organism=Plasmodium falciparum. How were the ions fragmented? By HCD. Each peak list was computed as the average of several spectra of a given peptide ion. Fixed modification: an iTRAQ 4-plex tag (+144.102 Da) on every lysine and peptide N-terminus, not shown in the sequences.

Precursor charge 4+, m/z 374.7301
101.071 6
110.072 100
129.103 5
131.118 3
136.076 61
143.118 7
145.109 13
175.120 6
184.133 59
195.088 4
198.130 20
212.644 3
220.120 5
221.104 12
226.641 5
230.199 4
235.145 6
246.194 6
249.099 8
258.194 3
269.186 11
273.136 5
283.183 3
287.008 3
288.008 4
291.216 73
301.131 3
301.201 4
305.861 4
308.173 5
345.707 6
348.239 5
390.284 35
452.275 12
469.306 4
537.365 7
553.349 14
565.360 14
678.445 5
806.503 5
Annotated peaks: 291.216 y1 +K | 390.284 y2 +V | 553.349 y3 +Y | 345.707 y4 2+ +H | 258.194 b1 +L | 198.130 b2 2+ +H | 452.275 b3 +G | 226.641 b3 2+ | 565.360 b4 +L | 283.183 b4 2+ | 678.445 b5 +L | 806.503 b6 +Q | 230.199 a1 | 537.365 a4 | 195.088 int(HG) | 273.136 int(HY-CO) | 301.131 int(HY) | 308.173 int(HGL) | 101.071 imm(Q) | 110.072 imm(H) | 136.076 imm(Y) | 145.109 cleaved tag
Best candidate: LHGLLQHYVK
Certainty: secure, 99%
Next best: nothing close
Modified residues: only the fixed ones
Chemical formula: C65[13C]6H114N18[15N]2O15
Monoisotopic mass: 1494.8915 Da
Intensity explained: 73%
Residues the ladder does not order: none